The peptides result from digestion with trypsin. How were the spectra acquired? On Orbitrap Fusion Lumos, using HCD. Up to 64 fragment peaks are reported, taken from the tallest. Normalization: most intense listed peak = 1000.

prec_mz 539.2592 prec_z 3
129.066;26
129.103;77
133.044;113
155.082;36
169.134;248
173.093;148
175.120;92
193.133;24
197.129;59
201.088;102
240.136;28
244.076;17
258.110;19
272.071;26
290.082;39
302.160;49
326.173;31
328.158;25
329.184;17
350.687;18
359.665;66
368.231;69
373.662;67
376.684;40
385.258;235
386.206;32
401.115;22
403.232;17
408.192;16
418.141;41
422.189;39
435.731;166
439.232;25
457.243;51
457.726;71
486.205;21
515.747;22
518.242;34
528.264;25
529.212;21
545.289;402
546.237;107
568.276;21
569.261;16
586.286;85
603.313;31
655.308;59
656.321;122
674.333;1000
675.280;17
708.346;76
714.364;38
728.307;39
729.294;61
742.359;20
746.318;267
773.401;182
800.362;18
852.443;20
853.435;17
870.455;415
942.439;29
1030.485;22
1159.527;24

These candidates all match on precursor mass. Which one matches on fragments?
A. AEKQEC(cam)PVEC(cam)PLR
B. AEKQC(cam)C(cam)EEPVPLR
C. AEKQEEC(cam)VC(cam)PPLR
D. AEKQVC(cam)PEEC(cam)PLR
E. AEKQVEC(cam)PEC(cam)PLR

It is A, AEKQEC(cam)PVEC(cam)PLR.

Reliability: confident, 99%
Peak labels: 133.044 [imm(C(cam))] | 169.134 [internal PV-CO] | 173.093 [a2] | 175.120 [y1] | 193.133 [y3 2+] | 197.129 [internal PV] | 201.088 [b2] | 258.110 [internal QE] | 272.071 [internal EC(cam)-H2O] | 290.082 [internal EC(cam)] | 326.173 [internal PVE] | 329.184 [b3] | 368.231 [y3-NH3] | 373.662 [b6 2+] | 385.258 [y3] | 386.206 [internal EKQ] | 418.141 [internal QEC(cam)] | 422.189 [b7 2+] | 435.731 [y7 2+] | 439.232 [b4-H2O] | 457.243 [b4] | 486.205 [internal EC(cam)PV] | 515.747 [y8 2+] | 528.264 [y4-NH3] | 545.289 [y4] | 546.237 [internal KQEC(cam)] | 568.276 [b5-H2O] | 569.261 [b5-NH3] | 586.286 [b5] | 656.321 [y5-H2O] | 674.333 [y5] | 708.346 [y11 2+] | 728.307 [b6-H2O] | 729.294 [b6-NH3] | 746.318 [b6] | 773.401 [y6] | 852.443 [y7-H2O] | 853.435 [y7-NH3] | 870.455 [y7] | 942.439 [b8] | 1030.485 [y8] | 1159.527 [y9]